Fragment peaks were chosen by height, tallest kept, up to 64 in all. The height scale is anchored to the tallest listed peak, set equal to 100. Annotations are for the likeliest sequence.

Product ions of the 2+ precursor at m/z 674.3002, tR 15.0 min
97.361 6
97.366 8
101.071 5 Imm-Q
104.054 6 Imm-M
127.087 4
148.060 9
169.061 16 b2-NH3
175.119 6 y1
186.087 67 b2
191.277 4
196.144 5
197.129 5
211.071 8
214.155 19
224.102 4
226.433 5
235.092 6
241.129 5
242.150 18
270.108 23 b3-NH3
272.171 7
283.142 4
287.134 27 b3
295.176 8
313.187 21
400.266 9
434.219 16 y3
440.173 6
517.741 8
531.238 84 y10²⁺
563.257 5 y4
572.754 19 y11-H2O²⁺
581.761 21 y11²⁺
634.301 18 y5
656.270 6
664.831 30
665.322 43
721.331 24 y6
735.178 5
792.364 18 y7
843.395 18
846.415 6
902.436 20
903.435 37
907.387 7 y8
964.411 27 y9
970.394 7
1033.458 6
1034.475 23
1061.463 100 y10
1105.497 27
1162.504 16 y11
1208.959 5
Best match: GQTPGDASAEQMR
Conf.: almost certain
Modifications: none
Formula: C52H86N18O22S
Calculated monoisotopic mass: 1346.5885 Da
Matched intensity: 56%
Bond coverage: 10 of 12
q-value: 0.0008
Source protein: Nitrite/sulfite reductase, hemoprotein beta-component, ferrodoxin domain protein (Pden_0655, A1AZS3)
Taxon: Paracoccus denitrificans
Observed mass: 1346.586 Da
Stretches of unproven order: G1-Q2, Q11-M12

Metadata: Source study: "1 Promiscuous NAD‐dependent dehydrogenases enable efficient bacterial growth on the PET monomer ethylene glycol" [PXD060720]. The specimen is from Paracoccus denitrificans SD1. Recorded for this sample: material: cells. Cleavage enzyme: trypsin. Acquisition details: instrument Orbitrap Exploris 480, fragmentation HCD.